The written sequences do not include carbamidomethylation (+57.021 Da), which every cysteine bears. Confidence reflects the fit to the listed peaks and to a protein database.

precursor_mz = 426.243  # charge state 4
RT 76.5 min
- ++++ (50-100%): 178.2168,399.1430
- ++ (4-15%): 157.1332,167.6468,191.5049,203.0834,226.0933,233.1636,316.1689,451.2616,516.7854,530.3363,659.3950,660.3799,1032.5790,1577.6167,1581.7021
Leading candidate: MAILQIMK(gg)ELNKR 99%
Modifications: a diglycine remnant of ubiquitin on K8 | Chemical formula: C73H132N22O20S2 | Monoisotopic mass: 1700.9430 Da | Share of listed intensity explained: 24% | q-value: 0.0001 | Organism: Homo sapiens | Measured neutral mass: 1700.943 Da | Order taken from the database: M1-A2, L4-I6, L10-R13
Matched peaks:
| m/z | ion |
|---|---|
| 203.08 | b2 |
| 316.17 | b3 |
| 451.26 | y6(2+) |
| 516.79 | y7(2+) |
| 530.34 | y4 |
| 659.40 | y5 |
| 1032.58 | y7 |

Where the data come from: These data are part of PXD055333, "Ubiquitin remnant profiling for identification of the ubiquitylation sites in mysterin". Sample from Homo sapiens. Protein digestion was performed with trypsin. The spectra come from Orbitrap Fusion Lumos, and fragmentation was by HCD.